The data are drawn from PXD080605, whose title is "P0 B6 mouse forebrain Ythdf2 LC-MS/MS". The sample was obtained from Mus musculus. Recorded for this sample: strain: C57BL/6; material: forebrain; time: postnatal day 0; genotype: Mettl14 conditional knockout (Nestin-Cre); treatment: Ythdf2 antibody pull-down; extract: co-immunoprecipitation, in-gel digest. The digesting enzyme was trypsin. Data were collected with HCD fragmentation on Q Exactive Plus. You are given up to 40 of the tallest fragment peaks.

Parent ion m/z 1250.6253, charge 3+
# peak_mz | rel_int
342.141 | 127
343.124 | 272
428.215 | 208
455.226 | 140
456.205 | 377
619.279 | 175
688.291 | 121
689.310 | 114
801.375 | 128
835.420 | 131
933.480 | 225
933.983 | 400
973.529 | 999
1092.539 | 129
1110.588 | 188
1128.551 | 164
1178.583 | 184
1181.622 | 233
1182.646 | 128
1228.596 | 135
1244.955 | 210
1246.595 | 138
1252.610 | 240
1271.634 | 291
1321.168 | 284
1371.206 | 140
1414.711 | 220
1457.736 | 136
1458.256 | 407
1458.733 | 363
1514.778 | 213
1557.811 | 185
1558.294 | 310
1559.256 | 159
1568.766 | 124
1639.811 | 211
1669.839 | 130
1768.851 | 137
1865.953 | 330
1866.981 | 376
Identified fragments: 973.529 [y(9)] | 1110.588 [y(10) +H] | 1181.622 [y(11) +A] | 835.420 [y(15)++] | 1865.953 [y(17) +PV] | 933.480 [y(17)++] | 1178.583 [y(22)++] | 1271.634 [y(24)++ +SV] | 1321.168 [y(25)++ +V] | 1457.736 [y(28)++ +SSV] | 1669.839 [b(17)] | 342.141 [b(4)-H2O] | 343.124 [b(4)-NH3] | 455.226 [b(5)-H2O] | 456.205 [b(5)-NH3] | 619.279 [b(6)-NH3] | 1244.955 [precursor-NH3+++] | 933.983 [y(17)++ isotope]
Proposed peptides:
1) QSSGLYSLSSVVSVTSSSQPVTC[Propionamide]NVAHPATNTKVDK (40%)